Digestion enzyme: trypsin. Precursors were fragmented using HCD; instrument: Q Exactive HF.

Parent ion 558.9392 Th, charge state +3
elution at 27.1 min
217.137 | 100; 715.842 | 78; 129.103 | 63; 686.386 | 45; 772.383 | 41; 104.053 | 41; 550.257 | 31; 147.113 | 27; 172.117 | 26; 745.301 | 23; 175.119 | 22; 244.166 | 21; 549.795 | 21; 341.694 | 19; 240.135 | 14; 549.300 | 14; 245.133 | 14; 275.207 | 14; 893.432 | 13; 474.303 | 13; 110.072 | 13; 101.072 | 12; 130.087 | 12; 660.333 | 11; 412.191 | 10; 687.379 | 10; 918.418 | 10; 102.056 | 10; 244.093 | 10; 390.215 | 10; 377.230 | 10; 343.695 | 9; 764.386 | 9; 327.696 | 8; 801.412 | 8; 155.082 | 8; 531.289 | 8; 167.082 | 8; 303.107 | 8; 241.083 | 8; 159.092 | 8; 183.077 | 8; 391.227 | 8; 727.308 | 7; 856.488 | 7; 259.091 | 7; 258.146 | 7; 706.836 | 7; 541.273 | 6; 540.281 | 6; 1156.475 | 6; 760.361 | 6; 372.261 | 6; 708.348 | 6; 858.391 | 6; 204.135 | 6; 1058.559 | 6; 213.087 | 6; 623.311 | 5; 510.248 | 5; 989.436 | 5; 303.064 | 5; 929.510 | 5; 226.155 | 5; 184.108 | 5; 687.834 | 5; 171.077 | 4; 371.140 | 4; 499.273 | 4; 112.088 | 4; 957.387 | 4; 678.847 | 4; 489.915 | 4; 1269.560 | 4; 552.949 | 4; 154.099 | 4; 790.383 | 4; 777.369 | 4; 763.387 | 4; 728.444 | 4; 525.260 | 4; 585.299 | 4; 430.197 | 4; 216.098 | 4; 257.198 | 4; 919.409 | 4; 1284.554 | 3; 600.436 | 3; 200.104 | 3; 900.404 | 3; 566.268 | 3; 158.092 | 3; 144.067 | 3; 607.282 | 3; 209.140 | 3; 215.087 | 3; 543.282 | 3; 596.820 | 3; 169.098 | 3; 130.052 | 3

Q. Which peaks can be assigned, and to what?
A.
101.072  imm. Q
102.056  imm. E
104.053  imm. M
129.103  y1-H2O
130.087  y1-NH3
147.113  y1
217.137  a2
244.093  internal GGE
245.133  b2
257.198  y2-H2O
275.207  y2
343.695  y6^2
474.303  y4
540.281  internal PDAQK
585.299  y10-H2O^2
686.386  y6
706.836  y13-H2O^2
715.842  y13^2
763.387  y14-H2O^2
772.383  y14^2
801.412  y7
929.510  y8
989.436  b9
1058.559  y9

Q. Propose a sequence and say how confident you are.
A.
#1 MLGGEEEKDPDAQKK (secure, 99%)

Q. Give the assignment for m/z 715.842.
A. m/z 715.842 corresponds to y13^2, i.e. the last 13 residues (GGEEEKDPDAQKK), charge 2+.

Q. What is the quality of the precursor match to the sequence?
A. With a calculated m/z of 558.9383, the error comes to +1.6 ppm.